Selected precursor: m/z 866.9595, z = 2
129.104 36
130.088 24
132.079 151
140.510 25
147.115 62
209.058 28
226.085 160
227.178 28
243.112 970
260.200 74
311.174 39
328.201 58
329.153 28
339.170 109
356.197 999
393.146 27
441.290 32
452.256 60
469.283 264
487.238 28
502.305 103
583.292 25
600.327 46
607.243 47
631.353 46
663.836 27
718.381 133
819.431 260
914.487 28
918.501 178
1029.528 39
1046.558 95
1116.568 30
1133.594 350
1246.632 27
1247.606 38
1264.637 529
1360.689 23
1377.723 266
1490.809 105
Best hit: NQLIMSQVTSENQIK
Reliability: near certain, 99%
Monoisotopic mass: 1731.8825 Da
Error: +12.6 ppm
Matched intensity: 92%
Cleavages seen: 12 of 14
Precursor neutral mass: 1731.904 Da
Interpreted peaks:
129.104 36 y1-H2O+
130.088 24 y1-NH3+
132.079 151 ?
140.510 25 ?
147.115 62 y1+
209.058 28 ?
226.085 160 b2-NH3+
227.178 28 LI internal
243.112 970 b2+
260.200 74 y2+
311.174 39 ?
328.201 58 a3+
329.153 28 ?
339.170 109 b3-NH3+
356.197 999 b3+
393.146 27 ?
441.290 32 a4+
452.256 60 b4-NH3+
469.283 264 b4+
487.238 28 ?
502.305 103 y4+
583.292 25 ?
600.327 46 b5+
607.243 47 ?
631.353 46 y5+
663.836 27 ?
718.381 133 y6+
819.431 260 y7+
914.487 28 b8+
918.501 178 y8+
1029.528 39 y9-NH3+
1046.558 95 y9+
1116.568 30 y10-NH3+
1133.594 350 y10+
1246.632 27 y11-H2O+
1247.606 38 y11-NH3+
1264.637 529 y11+
1360.689 23 y12-NH3+
1377.723 266 y12+
1490.809 105 y13+

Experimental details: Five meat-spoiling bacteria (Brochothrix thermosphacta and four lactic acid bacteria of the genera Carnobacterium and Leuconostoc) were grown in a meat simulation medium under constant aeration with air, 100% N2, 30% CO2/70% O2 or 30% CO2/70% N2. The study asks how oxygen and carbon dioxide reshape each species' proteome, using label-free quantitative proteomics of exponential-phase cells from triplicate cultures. Sample details: material: bacterial cells; medium: meat simulation medium; time: exponential growth phase. For digestion, trypsin was used. Tandem mass spectra were obtained on Q Exactive HF-X by means of HCD fragmentation.